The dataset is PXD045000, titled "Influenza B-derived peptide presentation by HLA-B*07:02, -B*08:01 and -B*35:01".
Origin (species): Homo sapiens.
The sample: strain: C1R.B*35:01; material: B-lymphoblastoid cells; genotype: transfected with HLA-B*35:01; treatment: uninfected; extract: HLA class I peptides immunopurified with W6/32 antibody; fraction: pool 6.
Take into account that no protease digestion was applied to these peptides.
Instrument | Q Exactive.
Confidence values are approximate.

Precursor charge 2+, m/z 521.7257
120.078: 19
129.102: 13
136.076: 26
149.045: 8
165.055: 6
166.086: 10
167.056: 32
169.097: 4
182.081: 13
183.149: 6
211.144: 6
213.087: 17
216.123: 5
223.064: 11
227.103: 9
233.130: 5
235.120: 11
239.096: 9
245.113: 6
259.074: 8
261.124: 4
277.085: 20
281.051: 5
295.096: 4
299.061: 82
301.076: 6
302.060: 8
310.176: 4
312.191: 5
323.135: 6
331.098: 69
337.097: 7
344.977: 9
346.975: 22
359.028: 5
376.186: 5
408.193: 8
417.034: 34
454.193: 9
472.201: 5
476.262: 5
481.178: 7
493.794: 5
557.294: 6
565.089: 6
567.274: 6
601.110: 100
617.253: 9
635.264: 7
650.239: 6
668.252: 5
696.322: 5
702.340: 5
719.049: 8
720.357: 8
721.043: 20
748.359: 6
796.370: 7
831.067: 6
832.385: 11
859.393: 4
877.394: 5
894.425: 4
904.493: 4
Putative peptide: YPESGTLEM(+15.99)
Assignment confidence: very likely, 90%
Could also be: nothing close
Formula: C44H67N9O18S
Mass error: +4.2 ppm
Explained intensity: 12%
Fragment matches:
295.096	y2
261.124	b2
635.264	b6
748.359	b7
877.394	b8
277.085	y2-H2O
617.253	b6-H2O
859.393	b8-H2O
233.130	a2
720.357	a7
136.076	imm Y